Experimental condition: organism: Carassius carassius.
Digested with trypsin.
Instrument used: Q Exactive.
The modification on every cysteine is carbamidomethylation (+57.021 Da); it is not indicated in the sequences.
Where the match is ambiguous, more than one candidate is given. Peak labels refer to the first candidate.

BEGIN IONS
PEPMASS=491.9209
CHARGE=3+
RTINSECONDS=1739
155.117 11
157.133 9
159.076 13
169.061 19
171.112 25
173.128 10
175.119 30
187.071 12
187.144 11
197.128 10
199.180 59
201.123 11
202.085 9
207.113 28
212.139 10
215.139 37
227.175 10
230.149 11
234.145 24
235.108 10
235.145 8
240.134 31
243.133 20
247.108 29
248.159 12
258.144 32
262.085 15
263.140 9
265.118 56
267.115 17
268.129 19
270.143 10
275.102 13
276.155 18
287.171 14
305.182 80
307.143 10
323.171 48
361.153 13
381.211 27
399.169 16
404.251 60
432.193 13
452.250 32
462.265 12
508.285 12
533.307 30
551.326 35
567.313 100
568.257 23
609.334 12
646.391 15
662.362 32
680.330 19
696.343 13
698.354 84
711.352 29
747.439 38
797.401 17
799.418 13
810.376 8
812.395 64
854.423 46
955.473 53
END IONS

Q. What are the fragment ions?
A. {"y2 +EK": 276.155, "y4 +YE": 568.257, "y5 +K": 696.343, "y6 +T": 797.401, "y7 +G": 854.423, "y8 +T": 955.473, "b2 +LL": 227.175, "y2-18": 258.144, "a2": 199.180}

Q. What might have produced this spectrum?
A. LLEYTGTKYEEK, 99%

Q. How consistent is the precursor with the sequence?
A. The expected m/z is 491.9206, making the error +0.7 ppm.